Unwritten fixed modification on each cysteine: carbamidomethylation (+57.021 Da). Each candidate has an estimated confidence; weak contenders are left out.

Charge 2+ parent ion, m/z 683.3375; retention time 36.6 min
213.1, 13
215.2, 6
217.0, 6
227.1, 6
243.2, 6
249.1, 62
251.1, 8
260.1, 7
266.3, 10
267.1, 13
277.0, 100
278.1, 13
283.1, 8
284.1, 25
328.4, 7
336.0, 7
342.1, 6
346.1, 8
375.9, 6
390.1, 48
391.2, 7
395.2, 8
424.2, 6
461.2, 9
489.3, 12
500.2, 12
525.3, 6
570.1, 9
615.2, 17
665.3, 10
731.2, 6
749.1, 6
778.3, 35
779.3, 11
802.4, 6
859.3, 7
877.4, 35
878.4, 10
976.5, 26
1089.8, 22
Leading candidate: FELVVYDSEHK
P(correct): 0.99
Calculated monoisotopic mass: 1364.6612 Da; Explained intensity: 71%; Bonds covered: 7 of 10; Protein match: Intracellular proteinase inhibitor (ipi, P39804); Species: Bacillus subtilis; Precursor neutral mass: 1364.660 Da
Fragment annotation: 284.1 = y2, 500.2 = y4, 615.2 = y5, 778.3 = y6, 877.4 = y7, 976.5 = y8, 277.0 = b2, 390.1 = b3, 489.3 = b4, 267.1 = y2-17, 395.2 = y3-18, 859.3 = y7-18, 260.1 = b2-17, 249.1 = a2, 461.2 = a4, 391.2 = b3 isotope, 779.3 = y6 isotope, 878.4 = y7 isotope

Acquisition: This one is from Bacillus subtilis subsp. subtilis NCIB 3610 = ATCC 6051 = DSM 10. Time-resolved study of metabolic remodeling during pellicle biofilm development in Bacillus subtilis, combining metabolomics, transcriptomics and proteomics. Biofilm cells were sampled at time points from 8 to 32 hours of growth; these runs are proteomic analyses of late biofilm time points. Recorded for this sample: strain: NCIB 3610; material: pellicle biofilm cells; time: 32 h. Proteins were cut into peptides with trypsin. The experiment used HCD for fragmentation. Fragment masses are of low resolution, good to about 0.5 m/z.